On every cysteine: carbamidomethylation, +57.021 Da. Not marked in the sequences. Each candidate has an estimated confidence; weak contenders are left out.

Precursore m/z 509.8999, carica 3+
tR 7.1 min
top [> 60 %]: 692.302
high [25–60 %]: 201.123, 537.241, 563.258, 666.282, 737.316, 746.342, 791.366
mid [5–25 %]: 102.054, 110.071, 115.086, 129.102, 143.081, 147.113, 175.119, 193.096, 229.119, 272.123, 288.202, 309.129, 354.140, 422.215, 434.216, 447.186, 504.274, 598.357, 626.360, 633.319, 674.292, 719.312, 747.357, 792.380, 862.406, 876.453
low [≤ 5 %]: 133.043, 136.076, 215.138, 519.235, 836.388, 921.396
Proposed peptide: HGNLDEAVEECVR
Conf.: confident
Modifications: only the fixed ones | Molecular formula: C61H98N20O24S | Calculated mass: 1526.6784 Da | Precursor error: -0.3 ppm | Intensity explained: 70% | Bonds covered: 9 of 12 | Precursor neutral mass: 1526.678 Da | Order not fixed by the main ion series: H1-N3, C11-V12
Fragment assignments:
102.054,E immonium
110.071,H immonium
133.043,C(cam) immonium
175.119,y1+
201.123,int. LD-CO
229.119,int. LD
309.129,b3+
422.215,b4+
434.216,y3+
519.235,b5-H2O+
537.241,b5+
563.258,y4+
666.282,b6+
674.292,y5-H2O+
692.302,y5+
719.312,b7-H2O+
737.316,b7+
791.366,y6+
836.388,b8+
862.406,y7+

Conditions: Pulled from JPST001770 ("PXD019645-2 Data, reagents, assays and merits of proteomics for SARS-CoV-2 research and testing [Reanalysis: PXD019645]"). Protein cleavage by trypsin. The experiment used Orbitrap Fusion Lumos as its mass spectrometer.